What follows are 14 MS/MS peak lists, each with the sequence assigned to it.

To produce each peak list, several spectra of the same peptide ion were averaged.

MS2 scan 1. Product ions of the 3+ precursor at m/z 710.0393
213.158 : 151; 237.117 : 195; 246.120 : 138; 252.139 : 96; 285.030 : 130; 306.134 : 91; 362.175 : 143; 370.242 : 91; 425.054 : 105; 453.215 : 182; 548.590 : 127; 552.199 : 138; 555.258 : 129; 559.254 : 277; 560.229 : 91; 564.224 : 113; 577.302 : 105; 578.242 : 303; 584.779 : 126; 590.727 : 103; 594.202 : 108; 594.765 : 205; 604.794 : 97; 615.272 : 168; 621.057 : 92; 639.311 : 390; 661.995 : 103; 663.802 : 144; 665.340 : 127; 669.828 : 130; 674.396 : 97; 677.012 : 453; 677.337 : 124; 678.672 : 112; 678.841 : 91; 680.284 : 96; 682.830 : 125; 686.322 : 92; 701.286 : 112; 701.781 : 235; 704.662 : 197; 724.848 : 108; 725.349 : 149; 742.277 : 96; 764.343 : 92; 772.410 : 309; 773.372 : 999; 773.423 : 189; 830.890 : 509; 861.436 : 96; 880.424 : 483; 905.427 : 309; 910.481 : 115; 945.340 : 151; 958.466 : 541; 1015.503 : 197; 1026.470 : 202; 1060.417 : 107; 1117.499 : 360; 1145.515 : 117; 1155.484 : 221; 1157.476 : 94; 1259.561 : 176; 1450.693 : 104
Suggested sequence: VLGVVDPHDSLSHPAGVSDVK
Confidence: 0.90
Mods: none
Matched intensity: 38%
Cleavages seen: 7 of 20
Fragment assignments:
213.158 : 151 <b2>; 237.117 : 195 <unassigned>; 246.120 : 138 <unassigned>; 252.139 : 96 <unassigned>; 285.030 : 130 <unassigned>; 306.134 : 91 <unassigned>; 362.175 : 143 <unassigned>; 370.242 : 91 <unassigned>; 425.054 : 105 <unassigned>; 453.215 : 182 <unassigned>; 548.590 : 127 <unassigned>; 552.199 : 138 <unassigned>; 555.258 : 129 <unassigned>; 559.254 : 277 <unassigned>; 560.229 : 91 <unassigned>; 564.224 : 113 <unassigned>; 577.302 : 105 <unassigned>; 578.242 : 303 <unassigned>; 584.779 : 126 <unassigned>; 590.727 : 103 <unassigned>; 594.202 : 108 <unassigned>; 594.765 : 205 <unassigned>; 604.794 : 97 <unassigned>; 615.272 : 168 <unassigned>; 621.057 : 92 <unassigned>; 639.311 : 390 <y19+++>; 661.995 : 103 <unassigned>; 663.802 : 144 <unassigned>; 665.340 : 127 <unassigned>; 669.828 : 130 <unassigned>; 674.396 : 97 <unassigned>; 677.012 : 453 <y20+++>; 677.337 : 124 <y20+++ isotope>; 678.672 : 112 <unassigned>; 678.841 : 91 <b13++>; 680.284 : 96 <unassigned>; 682.830 : 125 <unassigned>; 686.322 : 92 <unassigned>; 701.286 : 112 <unassigned>; 701.781 : 235 <unassigned>; 704.662 : 197 <unassigned>; 724.848 : 108 <y14++>; 725.349 : 149 <y14++ isotope>; 742.277 : 96 <unassigned>; 764.343 : 92 <unassigned>; 772.410 : 309 <y8>; 773.372 : 999 <y15++>; 773.423 : 189 <y8 isotope>; 830.890 : 509 <y16++>; 861.436 : 96 <unassigned>; 880.424 : 483 <y17++>; 905.427 : 309 <unassigned>; 910.481 : 115 <unassigned>; 945.340 : 151 <unassigned>; 958.466 : 541 <y19++>; 1015.503 : 197 <unassigned>; 1026.470 : 202 <unassigned>; 1060.417 : 107 <unassigned>; 1117.499 : 360 <unassigned>; 1145.515 : 117 <unassigned>; 1155.484 : 221 <unassigned>; 1157.476 : 94 <unassigned>; 1259.561 : 176 <unassigned>; 1450.693 : 104 <unassigned>

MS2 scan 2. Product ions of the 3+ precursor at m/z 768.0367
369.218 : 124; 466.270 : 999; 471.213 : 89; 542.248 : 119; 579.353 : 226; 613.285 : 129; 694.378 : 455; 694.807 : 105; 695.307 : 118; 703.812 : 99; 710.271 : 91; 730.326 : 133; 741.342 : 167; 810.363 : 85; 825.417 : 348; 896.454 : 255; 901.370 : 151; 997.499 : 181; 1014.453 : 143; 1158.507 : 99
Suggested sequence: VGEGQAAQC(+57.02)ISGFTAMDIPPPR
Confidence: 0.99
Mods: carbamidomethylation on C9
Matched intensity: 85%
Cleavages seen: 14 of 21
Fragment assignments:
369.218 : 124 <y3>; 466.270 : 999 <y4>; 471.213 : 89 <b5>; 542.248 : 119 <b6>; 579.353 : 226 <y5>; 613.285 : 129 <b7>; 694.378 : 455 <y6>; 694.807 : 105 <unassigned>; 695.307 : 118 <unassigned>; 703.812 : 99 <unassigned>; 710.271 : 91 <unassigned>; 730.326 : 133 <unassigned>; 741.342 : 167 <b8>; 810.363 : 85 <unassigned>; 825.417 : 348 <y7>; 896.454 : 255 <y8>; 901.370 : 151 <b9>; 997.499 : 181 <y9>; 1014.453 : 143 <b10>; 1158.507 : 99 <b12>

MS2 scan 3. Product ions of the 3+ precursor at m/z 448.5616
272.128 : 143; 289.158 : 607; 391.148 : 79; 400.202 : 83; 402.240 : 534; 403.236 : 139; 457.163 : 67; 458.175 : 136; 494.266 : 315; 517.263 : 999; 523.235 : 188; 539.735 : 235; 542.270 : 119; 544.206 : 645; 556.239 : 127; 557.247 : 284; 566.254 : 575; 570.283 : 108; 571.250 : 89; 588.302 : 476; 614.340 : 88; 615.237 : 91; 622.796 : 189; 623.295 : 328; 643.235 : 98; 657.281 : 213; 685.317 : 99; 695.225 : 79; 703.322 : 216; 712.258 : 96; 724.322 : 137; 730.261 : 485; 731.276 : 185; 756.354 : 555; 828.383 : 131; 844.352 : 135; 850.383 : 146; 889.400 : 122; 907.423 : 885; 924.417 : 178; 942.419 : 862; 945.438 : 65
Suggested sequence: VLSHGFDADLGGR
Confidence: 0.99
Mods: none
Matched intensity: 66%
Cleavages seen: 9 of 12
Fragment assignments:
272.128 : 143 <y3-NH3>; 289.158 : 607 <y3>; 391.148 : 79 <unassigned>; 400.202 : 83 <unassigned>; 402.240 : 534 <y4>; 403.236 : 139 <y4 isotope>; 457.163 : 67 <unassigned>; 458.175 : 136 <unassigned>; 494.266 : 315 <b5>; 517.263 : 999 <y5>; 523.235 : 188 <unassigned>; 539.735 : 235 <unassigned>; 542.270 : 119 <unassigned>; 544.206 : 645 <unassigned>; 556.239 : 127 <unassigned>; 557.247 : 284 <y11-H2O++>; 566.254 : 575 <y11++>; 570.283 : 108 <y6-H2O>; 571.250 : 89 <unassigned>; 588.302 : 476 <y6>; 614.340 : 88 <unassigned>; 615.237 : 91 <unassigned>; 622.796 : 189 <y12++>; 623.295 : 328 <unassigned>; 643.235 : 98 <unassigned>; 657.281 : 213 <unassigned>; 685.317 : 99 <y7-H2O>; 695.225 : 79 <unassigned>; 703.322 : 216 <y7>; 712.258 : 96 <unassigned>; 724.322 : 137 <unassigned>; 730.261 : 485 <unassigned>; 731.276 : 185 <unassigned>; 756.354 : 555 <b7>; 828.383 : 131 <unassigned>; 844.352 : 135 <unassigned>; 850.383 : 146 <y8>; 889.400 : 122 <y9-H2O>; 907.423 : 885 <y9>; 924.417 : 178 <b9-H2O>; 942.419 : 862 <b9>; 945.438 : 65 <unassigned>

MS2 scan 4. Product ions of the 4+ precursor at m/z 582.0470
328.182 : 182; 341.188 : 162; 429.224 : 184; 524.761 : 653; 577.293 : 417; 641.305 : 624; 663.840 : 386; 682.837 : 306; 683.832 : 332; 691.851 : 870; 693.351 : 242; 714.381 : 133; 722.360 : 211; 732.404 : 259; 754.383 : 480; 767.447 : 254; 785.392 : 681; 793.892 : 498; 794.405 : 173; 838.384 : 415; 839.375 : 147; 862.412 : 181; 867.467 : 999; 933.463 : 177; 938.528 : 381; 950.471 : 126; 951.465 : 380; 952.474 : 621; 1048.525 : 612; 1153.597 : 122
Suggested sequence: VLDFTYGFGTANTALIYHHGK
Confidence: 0.90
Mods: none
Matched intensity: 49%
Cleavages seen: 8 of 20
Fragment assignments:
328.182 : 182 <b3>; 341.188 : 162 <y3>; 429.224 : 184 <unassigned>; 524.761 : 653 <unassigned>; 577.293 : 417 <y10++>; 641.305 : 624 <y5>; 663.840 : 386 <unassigned>; 682.837 : 306 <y13-H2O++>; 683.832 : 332 <unassigned>; 691.851 : 870 <y13++>; 693.351 : 242 <unassigned>; 714.381 : 133 <unassigned>; 722.360 : 211 <unassigned>; 732.404 : 259 <unassigned>; 754.383 : 480 <y6>; 767.447 : 254 <unassigned>; 785.392 : 681 <y15-NH3++>; 793.892 : 498 <y15++>; 794.405 : 173 <y15++ isotope>; 838.384 : 415 <unassigned>; 839.375 : 147 <unassigned>; 862.412 : 181 <unassigned>; 867.467 : 999 <y7>; 933.463 : 177 <unassigned>; 938.528 : 381 <unassigned>; 950.471 : 126 <unassigned>; 951.465 : 380 <unassigned>; 952.474 : 621 <unassigned>; 1048.525 : 612 <unassigned>; 1153.597 : 122 <y10>

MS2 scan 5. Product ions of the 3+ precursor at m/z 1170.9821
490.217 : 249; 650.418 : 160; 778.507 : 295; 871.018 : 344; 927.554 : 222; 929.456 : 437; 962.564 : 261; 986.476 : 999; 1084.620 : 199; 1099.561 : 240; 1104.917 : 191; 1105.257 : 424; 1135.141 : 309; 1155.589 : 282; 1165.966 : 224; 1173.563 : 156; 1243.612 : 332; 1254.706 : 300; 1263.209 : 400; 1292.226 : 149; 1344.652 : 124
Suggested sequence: VVPQLLKPDVIGPGVNILAGWTGSIGPTGLAADER
Confidence: 0.90
Mods: none
Matched intensity: 70%
Cleavages seen: 10 of 34
Fragment assignments:
490.217 : 249 <y4>; 650.418 : 160 <b6>; 778.507 : 295 <b7>; 871.018 : 344 <unassigned>; 927.554 : 222 <unassigned>; 929.456 : 437 <y9>; 962.564 : 261 <b19++>; 986.476 : 999 <y10>; 1084.620 : 199 <unassigned>; 1099.561 : 240 <y11>; 1104.917 : 191 <y33+++>; 1105.257 : 424 <y33+++ isotope>; 1135.141 : 309 <unassigned>; 1155.589 : 282 <unassigned>; 1165.966 : 224 <unassigned>; 1173.563 : 156 <unassigned>; 1243.612 : 332 <y13>; 1254.706 : 300 <b25-NH3++>; 1263.209 : 400 <b25++>; 1292.226 : 149 <unassigned>; 1344.652 : 124 <y14>

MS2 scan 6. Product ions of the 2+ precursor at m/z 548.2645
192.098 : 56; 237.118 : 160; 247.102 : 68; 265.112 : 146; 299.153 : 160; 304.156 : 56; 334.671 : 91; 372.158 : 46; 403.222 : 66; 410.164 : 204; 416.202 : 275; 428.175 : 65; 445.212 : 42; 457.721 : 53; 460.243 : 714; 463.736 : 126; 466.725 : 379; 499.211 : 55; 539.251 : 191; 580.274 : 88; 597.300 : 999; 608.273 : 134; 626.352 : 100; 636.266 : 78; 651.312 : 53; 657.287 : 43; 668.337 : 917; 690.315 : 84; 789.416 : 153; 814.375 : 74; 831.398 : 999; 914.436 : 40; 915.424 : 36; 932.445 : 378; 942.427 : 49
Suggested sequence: YTYAHGVER
Confidence: 0.99
Mods: none
Matched intensity: 91%
Cleavages seen: 7 of 8
Fragment assignments:
192.098 : 56 <unassigned>; 237.118 : 160 <a2>; 247.102 : 68 <b2-H2O>; 265.112 : 146 <b2>; 299.153 : 160 <y5++>; 304.156 : 56 <y2>; 334.671 : 91 <y6++>; 372.158 : 46 <int YAH>; 403.222 : 66 <y3>; 410.164 : 204 <b3-H2O>; 416.202 : 275 <y7++>; 428.175 : 65 <b3>; 445.212 : 42 <unassigned>; 457.721 : 53 <y8-H2O++>; 460.243 : 714 <y4>; 463.736 : 126 <unassigned>; 466.725 : 379 <y8++>; 499.211 : 55 <b4>; 539.251 : 191 <p-H2O++>; 580.274 : 88 <y5-NH3>; 597.300 : 999 <y5>; 608.273 : 134 <a5>; 626.352 : 100 <unassigned>; 636.266 : 78 <b5>; 651.312 : 53 <y6-NH3>; 657.287 : 43 <unassigned>; 668.337 : 917 <y6>; 690.315 : 84 <unassigned>; 789.416 : 153 <unassigned>; 814.375 : 74 <y7-NH3>; 831.398 : 999 <y7>; 914.436 : 40 <y8-H2O>; 915.424 : 36 <y8-NH3>; 932.445 : 378 <y8>; 942.427 : 49 <unassigned>

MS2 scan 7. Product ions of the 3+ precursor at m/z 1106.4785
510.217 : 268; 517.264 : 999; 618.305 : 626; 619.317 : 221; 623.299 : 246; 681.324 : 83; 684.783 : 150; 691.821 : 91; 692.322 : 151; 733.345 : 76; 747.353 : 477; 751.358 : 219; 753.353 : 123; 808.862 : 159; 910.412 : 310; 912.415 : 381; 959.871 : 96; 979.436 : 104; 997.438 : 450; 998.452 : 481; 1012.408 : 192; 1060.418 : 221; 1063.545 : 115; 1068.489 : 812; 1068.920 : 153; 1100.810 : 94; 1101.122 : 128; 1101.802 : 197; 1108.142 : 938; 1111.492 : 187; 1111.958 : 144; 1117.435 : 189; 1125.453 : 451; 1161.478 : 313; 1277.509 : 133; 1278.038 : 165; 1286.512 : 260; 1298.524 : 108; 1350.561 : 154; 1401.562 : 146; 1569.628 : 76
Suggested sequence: TTSGYLGAEC(+57.02)QEAMDSSFSNIASYETPSSAR
Confidence: 0.90
Mods: carbamidomethylation on C10
Matched intensity: 55%
Cleavages seen: 11 of 30
Fragment assignments:
510.217 : 268 <b5>; 517.264 : 999 <y5>; 618.305 : 626 <y6>; 619.317 : 221 <y6 isotope>; 623.299 : 246 <b6>; 681.324 : 83 <unassigned>; 684.783 : 150 <unassigned>; 691.821 : 91 <y13++>; 692.322 : 151 <y13++ isotope>; 733.345 : 76 <b8-H2O>; 747.353 : 477 <y7>; 751.358 : 219 <b8>; 753.353 : 123 <unassigned>; 808.862 : 159 <y15++>; 910.412 : 310 <y8>; 912.415 : 381 <unassigned>; 959.871 : 96 <unassigned>; 979.436 : 104 <y9-H2O>; 997.438 : 450 <y9>; 998.452 : 481 <y9 isotope>; 1012.408 : 192 <unassigned>; 1060.418 : 221 <unassigned>; 1063.545 : 115 <unassigned>; 1068.489 : 812 <y10>; 1068.920 : 153 <unassigned>; 1100.810 : 94 <p-NH3+++>; 1101.122 : 128 <unassigned>; 1101.802 : 197 <unassigned>; 1108.142 : 938 <unassigned>; 1111.492 : 187 <unassigned>; 1111.958 : 144 <unassigned>; 1117.435 : 189 <unassigned>; 1125.453 : 451 <unassigned>; 1161.478 : 313 <unassigned>; 1277.509 : 133 <unassigned>; 1278.038 : 165 <unassigned>; 1286.512 : 260 <unassigned>; 1298.524 : 108 <unassigned>; 1350.561 : 154 <b13-H2O>; 1401.562 : 146 <unassigned>; 1569.628 : 76 <unassigned>

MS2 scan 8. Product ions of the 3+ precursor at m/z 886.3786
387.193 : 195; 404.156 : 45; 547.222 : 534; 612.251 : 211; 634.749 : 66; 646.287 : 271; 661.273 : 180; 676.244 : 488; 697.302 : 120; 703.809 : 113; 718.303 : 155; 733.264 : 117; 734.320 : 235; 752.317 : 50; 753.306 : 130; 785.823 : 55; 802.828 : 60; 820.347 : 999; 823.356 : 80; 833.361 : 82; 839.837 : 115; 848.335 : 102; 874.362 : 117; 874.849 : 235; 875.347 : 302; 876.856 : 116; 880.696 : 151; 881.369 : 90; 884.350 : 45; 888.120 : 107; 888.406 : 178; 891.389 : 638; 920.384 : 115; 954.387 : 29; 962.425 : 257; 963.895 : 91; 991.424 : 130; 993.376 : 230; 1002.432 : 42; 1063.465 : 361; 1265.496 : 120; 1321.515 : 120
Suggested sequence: VAC(+57.02)C(+57.02)GQGPYN(+0.98)GVGLC(+57.02)TAASSVC(+57.02)PDR
Confidence: 0.99
Mods: carbamidomethylation on C3, carbamidomethylation on C4, deamidation on N10, carbamidomethylation on C15 and carbamidomethylation on C22
Matched intensity: 63%
Cleavages seen: 13 of 24
Fragment assignments:
387.193 : 195 <y3>; 404.156 : 45 <int C(+57.02)TAA>; 547.222 : 534 <y4>; 612.251 : 211 <y11++>; 634.749 : 66 <unassigned>; 646.287 : 271 <y5>; 661.273 : 180 <unassigned>; 676.244 : 488 <b6>; 697.302 : 120 <y13++>; 703.809 : 113 <unassigned>; 718.303 : 155 <unassigned>; 733.264 : 117 <b7>; 734.320 : 235 <unassigned>; 752.317 : 50 <unassigned>; 753.306 : 130 <unassigned>; 785.823 : 55 <unassigned>; 802.828 : 60 <unassigned>; 820.347 : 999 <y7>; 823.356 : 80 <unassigned>; 833.361 : 82 <unassigned>; 839.837 : 115 <unassigned>; 848.335 : 102 <unassigned>; 874.362 : 117 <y8-NH3>; 874.849 : 235 <unassigned>; 875.347 : 302 <unassigned>; 876.856 : 116 <unassigned>; 880.696 : 151 <p-NH3+++>; 881.369 : 90 <unassigned>; 884.350 : 45 <unassigned>; 888.120 : 107 <unassigned>; 888.406 : 178 <unassigned>; 891.389 : 638 <y8>; 920.384 : 115 <unassigned>; 954.387 : 29 <unassigned>; 962.425 : 257 <y9>; 963.895 : 91 <unassigned>; 991.424 : 130 <y19++>; 993.376 : 230 <b9>; 1002.432 : 42 <unassigned>; 1063.465 : 361 <y10>; 1265.496 : 120 <unassigned>; 1321.515 : 120 <b13>

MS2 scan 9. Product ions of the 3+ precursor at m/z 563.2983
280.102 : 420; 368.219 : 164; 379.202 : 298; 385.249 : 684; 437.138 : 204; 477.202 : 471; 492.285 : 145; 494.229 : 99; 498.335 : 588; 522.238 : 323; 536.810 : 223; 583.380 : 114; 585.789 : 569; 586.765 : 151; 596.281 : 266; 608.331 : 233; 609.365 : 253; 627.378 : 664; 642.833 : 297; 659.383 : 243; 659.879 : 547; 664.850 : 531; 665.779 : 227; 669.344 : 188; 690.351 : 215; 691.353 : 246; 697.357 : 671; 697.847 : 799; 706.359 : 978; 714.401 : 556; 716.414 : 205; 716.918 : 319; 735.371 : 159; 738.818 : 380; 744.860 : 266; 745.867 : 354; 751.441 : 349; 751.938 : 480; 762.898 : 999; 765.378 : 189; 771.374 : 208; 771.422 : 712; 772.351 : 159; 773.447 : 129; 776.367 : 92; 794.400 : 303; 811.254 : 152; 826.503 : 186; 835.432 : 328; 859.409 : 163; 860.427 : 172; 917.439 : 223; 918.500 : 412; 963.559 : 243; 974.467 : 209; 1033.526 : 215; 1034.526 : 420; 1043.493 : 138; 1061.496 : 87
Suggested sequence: YIQLHDFGSEILPR
Confidence: 0.99
Mods: none
Matched intensity: 51%
Cleavages seen: 10 of 13
Fragment assignments:
280.102 : 420 <unassigned>; 368.219 : 164 <y3-NH3>; 379.202 : 298 <int QLH>; 385.249 : 684 <y3>; 437.138 : 204 <unassigned>; 477.202 : 471 <unassigned>; 492.285 : 145 <int IQLH>; 494.229 : 99 <int QLHD>; 498.335 : 588 <y4>; 522.238 : 323 <b9-H2O++>; 536.810 : 223 <unassigned>; 583.380 : 114 <unassigned>; 585.789 : 569 <y10++>; 586.765 : 151 <b10-H2O++>; 596.281 : 266 <unassigned>; 608.331 : 233 <unassigned>; 609.365 : 253 <y5-H2O>; 627.378 : 664 <y5>; 642.833 : 297 <unassigned>; 659.383 : 243 <unassigned>; 659.879 : 547 <unassigned>; 664.850 : 531 <unassigned>; 665.779 : 227 <unassigned>; 669.344 : 188 <unassigned>; 690.351 : 215 <unassigned>; 691.353 : 246 <unassigned>; 697.357 : 671 <y12-H2O++>; 697.847 : 799 <y12-NH3++>; 706.359 : 978 <y12++>; 714.401 : 556 <y6>; 716.414 : 205 <unassigned>; 716.918 : 319 <unassigned>; 735.371 : 159 <unassigned>; 738.818 : 380 <unassigned>; 744.860 : 266 <unassigned>; 745.867 : 354 <unassigned>; 751.441 : 349 <unassigned>; 751.938 : 480 <unassigned>; 762.898 : 999 <y13++>; 765.378 : 189 <unassigned>; 771.374 : 208 <unassigned>; 771.422 : 712 <y7>; 772.351 : 159 <unassigned>; 773.447 : 129 <unassigned>; 776.367 : 92 <unassigned>; 794.400 : 303 <unassigned>; 811.254 : 152 <unassigned>; 826.503 : 186 <unassigned>; 835.432 : 328 <unassigned>; 859.409 : 163 <unassigned>; 860.427 : 172 <unassigned>; 917.439 : 223 <b7>; 918.500 : 412 <y8>; 963.559 : 243 <unassigned>; 974.467 : 209 <b8>; 1033.526 : 215 <y9>; 1034.526 : 420 <unassigned>; 1043.493 : 138 <b9-H2O>; 1061.496 : 87 <b9>

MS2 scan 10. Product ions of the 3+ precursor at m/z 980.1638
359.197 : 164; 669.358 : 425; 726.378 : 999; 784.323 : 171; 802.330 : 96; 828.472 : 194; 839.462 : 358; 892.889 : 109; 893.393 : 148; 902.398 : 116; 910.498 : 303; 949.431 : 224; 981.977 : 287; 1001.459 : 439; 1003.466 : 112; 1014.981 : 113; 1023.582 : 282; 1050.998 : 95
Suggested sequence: YPPPAGASPYPGLEC(+57.02)SGTILALGPNVPSR
Confidence: 0.90
Mods: carbamidomethylation on C15
Matched intensity: 64%
Cleavages seen: 7 of 28
Fragment assignments:
359.197 : 164 <y3>; 669.358 : 425 <y6>; 726.378 : 999 <y7>; 784.323 : 171 <unassigned>; 802.330 : 96 <unassigned>; 828.472 : 194 <unassigned>; 839.462 : 358 <y8>; 892.889 : 109 <unassigned>; 893.393 : 148 <unassigned>; 902.398 : 116 <unassigned>; 910.498 : 303 <y9>; 949.431 : 224 <unassigned>; 981.977 : 287 <unassigned>; 1001.459 : 439 <b10>; 1003.466 : 112 <unassigned>; 1014.981 : 113 <unassigned>; 1023.582 : 282 <y10>; 1050.998 : 95 <unassigned>

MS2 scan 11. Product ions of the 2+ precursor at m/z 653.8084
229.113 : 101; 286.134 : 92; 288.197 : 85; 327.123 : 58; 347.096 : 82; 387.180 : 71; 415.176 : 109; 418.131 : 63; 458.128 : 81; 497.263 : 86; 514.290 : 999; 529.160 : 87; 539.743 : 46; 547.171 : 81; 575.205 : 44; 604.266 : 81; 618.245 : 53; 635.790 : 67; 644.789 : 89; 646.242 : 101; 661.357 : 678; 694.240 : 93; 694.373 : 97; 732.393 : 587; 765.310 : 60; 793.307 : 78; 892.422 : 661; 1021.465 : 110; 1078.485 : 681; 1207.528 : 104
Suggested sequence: VEGEC(+57.02)AFPELR
Confidence: 0.99
Mods: carbamidomethylation on C5
Matched intensity: 90%
Cleavages seen: 8 of 10
Fragment assignments:
229.113 : 101 <b2>; 286.134 : 92 <b3>; 288.197 : 85 <y2>; 327.123 : 58 <unassigned>; 347.096 : 82 <int GEC(+57.02)>; 387.180 : 71 <a4>; 415.176 : 109 <b4>; 418.131 : 63 <int GEC(+57.02)A>; 458.128 : 81 <unassigned>; 497.263 : 86 <y4-NH3>; 514.290 : 999 <y4>; 529.160 : 87 <unassigned>; 539.743 : 46 <y9++>; 547.171 : 81 <unassigned>; 575.205 : 44 <b5>; 604.266 : 81 <y10++>; 618.245 : 53 <a6>; 635.790 : 67 <unassigned>; 644.789 : 89 <p-H2O++>; 646.242 : 101 <b6>; 661.357 : 678 <y5>; 694.240 : 93 <unassigned>; 694.373 : 97 <unassigned>; 732.393 : 587 <y6>; 765.310 : 60 <a7>; 793.307 : 78 <b7>; 892.422 : 661 <y7>; 1021.465 : 110 <y8>; 1078.485 : 681 <y9>; 1207.528 : 104 <y10>

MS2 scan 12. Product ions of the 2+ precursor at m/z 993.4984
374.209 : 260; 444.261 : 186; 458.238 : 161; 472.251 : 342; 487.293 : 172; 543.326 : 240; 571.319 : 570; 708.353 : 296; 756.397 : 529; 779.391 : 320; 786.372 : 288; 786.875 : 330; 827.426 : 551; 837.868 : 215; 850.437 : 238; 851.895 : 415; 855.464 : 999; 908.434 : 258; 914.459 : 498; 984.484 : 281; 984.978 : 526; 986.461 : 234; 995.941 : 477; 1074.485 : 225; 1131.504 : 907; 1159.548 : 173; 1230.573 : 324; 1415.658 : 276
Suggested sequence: VALMGVGQVGC(+57.02)SPNELAQR
Confidence: 0.99
Mods: carbamidomethylation on C11
Matched intensity: 81%
Cleavages seen: 12 of 18
Fragment assignments:
374.209 : 260 <y3>; 444.261 : 186 <a5>; 458.238 : 161 <unassigned>; 472.251 : 342 <b5>; 487.293 : 172 <y4>; 543.326 : 240 <a6>; 571.319 : 570 <b6>; 708.353 : 296 <unassigned>; 756.397 : 529 <b8>; 779.391 : 320 <unassigned>; 786.372 : 288 <y15++>; 786.875 : 330 <y15++ isotope>; 827.426 : 551 <y7>; 837.868 : 215 <unassigned>; 850.437 : 238 <unassigned>; 851.895 : 415 <y16++>; 855.464 : 999 <b9>; 908.434 : 258 <y17++>; 914.459 : 498 <y8>; 984.484 : 281 <p-H2O++>; 984.978 : 526 <p-NH3++>; 986.461 : 234 <unassigned>; 995.941 : 477 <unassigned>; 1074.485 : 225 <y9>; 1131.504 : 907 <y10>; 1159.548 : 173 <b12>; 1230.573 : 324 <y11>; 1415.658 : 276 <y13>

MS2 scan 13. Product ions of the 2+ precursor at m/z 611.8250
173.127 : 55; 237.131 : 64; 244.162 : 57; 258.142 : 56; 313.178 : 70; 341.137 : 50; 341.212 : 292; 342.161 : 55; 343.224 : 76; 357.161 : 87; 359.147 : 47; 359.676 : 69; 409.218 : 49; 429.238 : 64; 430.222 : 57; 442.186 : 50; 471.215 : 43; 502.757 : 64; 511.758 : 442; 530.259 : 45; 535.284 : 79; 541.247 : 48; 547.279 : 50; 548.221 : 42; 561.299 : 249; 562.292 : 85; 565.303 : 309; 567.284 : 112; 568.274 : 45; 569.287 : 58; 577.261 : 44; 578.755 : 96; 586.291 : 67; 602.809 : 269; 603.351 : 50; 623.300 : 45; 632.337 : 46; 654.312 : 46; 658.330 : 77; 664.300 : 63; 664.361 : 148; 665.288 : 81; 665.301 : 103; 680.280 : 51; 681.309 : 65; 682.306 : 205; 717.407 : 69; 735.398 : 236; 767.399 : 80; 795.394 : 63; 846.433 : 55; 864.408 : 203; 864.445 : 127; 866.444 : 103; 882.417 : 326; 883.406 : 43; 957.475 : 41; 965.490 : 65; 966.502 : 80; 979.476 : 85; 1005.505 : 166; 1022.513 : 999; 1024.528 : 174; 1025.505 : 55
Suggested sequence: TVGTEAVHSPPK
Confidence: 0.99
Mods: none
Matched intensity: 65%
Cleavages seen: 10 of 11
Fragment assignments:
173.127 : 55 <a2>; 237.131 : 64 <int VH>; 244.162 : 57 <y2>; 258.142 : 56 <b3>; 313.178 : 70 <unassigned>; 341.137 : 50 <unassigned>; 341.212 : 292 <y3>; 342.161 : 55 <unassigned>; 343.224 : 76 <unassigned>; 357.161 : 87 <unassigned>; 359.147 : 47 <int GTEA>; 359.676 : 69 <unassigned>; 409.218 : 49 <unassigned>; 429.238 : 64 <unassigned>; 430.222 : 57 <unassigned>; 442.186 : 50 <unassigned>; 471.215 : 43 <unassigned>; 502.757 : 64 <y10-H2O++>; 511.758 : 442 <y10++>; 530.259 : 45 <unassigned>; 535.284 : 79 <unassigned>; 541.247 : 48 <b6-H2O>; 547.279 : 50 <y5-H2O>; 548.221 : 42 <unassigned>; 561.299 : 249 <y11++>; 562.292 : 85 <unassigned>; 565.303 : 309 <y5>; 567.284 : 112 <unassigned>; 568.274 : 45 <unassigned>; 569.287 : 58 <unassigned>; 577.261 : 44 <unassigned>; 578.755 : 96 <unassigned>; 586.291 : 67 <unassigned>; 602.809 : 269 <p-H2O++>; 603.351 : 50 <unassigned>; 623.300 : 45 <unassigned>; 632.337 : 46 <unassigned>; 654.312 : 46 <unassigned>; 658.330 : 77 <b7>; 664.300 : 63 <unassigned>; 664.361 : 148 <y6>; 665.288 : 81 <unassigned>; 665.301 : 103 <unassigned>; 680.280 : 51 <unassigned>; 681.309 : 65 <unassigned>; 682.306 : 205 <unassigned>; 717.407 : 69 <y7-H2O>; 735.398 : 236 <y7>; 767.399 : 80 <a8>; 795.394 : 63 <b8>; 846.433 : 55 <y8-H2O>; 864.408 : 203 <b9-H2O>; 864.445 : 127 <y8>; 866.444 : 103 <unassigned>; 882.417 : 326 <b9>; 883.406 : 43 <b9 isotope>; 957.475 : 41 <unassigned>; 965.490 : 65 <y9>; 966.502 : 80 <unassigned>; 979.476 : 85 <b10>; 1005.505 : 166 <y10-NH3>; 1022.513 : 999 <y10>; 1024.528 : 174 <unassigned>; 1025.505 : 55 <unassigned>

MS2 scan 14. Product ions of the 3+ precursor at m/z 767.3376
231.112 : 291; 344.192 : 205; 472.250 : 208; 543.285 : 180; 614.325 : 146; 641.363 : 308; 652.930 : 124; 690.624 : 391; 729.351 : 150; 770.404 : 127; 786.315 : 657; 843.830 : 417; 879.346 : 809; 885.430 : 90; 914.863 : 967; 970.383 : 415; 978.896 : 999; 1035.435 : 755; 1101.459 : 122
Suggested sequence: VMIQAADPDEDDDDEPGRPSK
Confidence: 0.90
Mods: none
Matched intensity: 98%
Cleavages seen: 9 of 20
Fragment assignments:
231.112 : 291 <b2>; 344.192 : 205 <b3>; 472.250 : 208 <b4>; 543.285 : 180 <b5>; 614.325 : 146 <b6>; 641.363 : 308 <y6>; 652.930 : 124 <y18+++>; 690.624 : 391 <y19+++>; 729.351 : 150 <b7>; 770.404 : 127 <y7>; 786.315 : 657 <y14++>; 843.830 : 417 <y15++>; 879.346 : 809 <y16++>; 885.430 : 90 <y8>; 914.863 : 967 <y17++>; 970.383 : 415 <y18-NH3++>; 978.896 : 999 <y18++>; 1035.435 : 755 <y19++>; 1101.459 : 122 <unassigned>

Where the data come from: Material from Zea mays was analysed. Fragment ions were generated by CID.